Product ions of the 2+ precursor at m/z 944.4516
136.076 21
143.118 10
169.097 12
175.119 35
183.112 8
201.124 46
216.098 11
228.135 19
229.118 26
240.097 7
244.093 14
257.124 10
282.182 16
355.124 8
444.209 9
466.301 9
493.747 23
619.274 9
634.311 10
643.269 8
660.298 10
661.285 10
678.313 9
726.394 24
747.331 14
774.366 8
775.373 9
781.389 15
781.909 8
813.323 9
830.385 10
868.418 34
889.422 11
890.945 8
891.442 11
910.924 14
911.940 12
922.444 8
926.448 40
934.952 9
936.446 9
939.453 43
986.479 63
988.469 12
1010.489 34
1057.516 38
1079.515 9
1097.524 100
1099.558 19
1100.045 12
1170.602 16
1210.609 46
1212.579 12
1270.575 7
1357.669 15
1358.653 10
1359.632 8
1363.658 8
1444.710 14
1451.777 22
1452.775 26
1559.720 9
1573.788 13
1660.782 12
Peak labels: {"y1 +R": 175.119, "y5": 634.311, "y6 +F": 781.389, "y7 +S": 868.418, "y8 +A": 939.453, "y9 +A": 1010.489, "y10 +S": 1097.524, "y11 +I": 1210.609, "y12 +F": 1357.669, "y13 +S": 1444.710, "y15 +TD": 1660.782, "b2 +LN": 228.135, "b4 +TD": 444.209, "b6 +SF": 678.313, "y10-H2O": 1079.515, "b6-H2O": 660.298, "b6-NH3": 661.285, "b7-NH3": 774.366}
Candidates:
- LNTDSFISAASFQETTR	90%
Chemical formula: C81H126N22O30
Precursor mass error: -6.6 ppm
Matched intensity: 38%
Residues whose order the peaks leave open: L1-N2, T3-D4, Q13-T16

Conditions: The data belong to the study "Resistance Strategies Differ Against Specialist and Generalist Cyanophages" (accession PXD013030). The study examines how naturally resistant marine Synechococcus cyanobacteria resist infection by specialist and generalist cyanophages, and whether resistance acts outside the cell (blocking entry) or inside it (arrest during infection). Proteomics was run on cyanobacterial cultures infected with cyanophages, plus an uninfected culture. Sample conditions: organism: Synechococcus; treatment: cyanophage infection. Cleaved with trypsin. Spectra were recorded on Q Exactive using HCD fragmentation.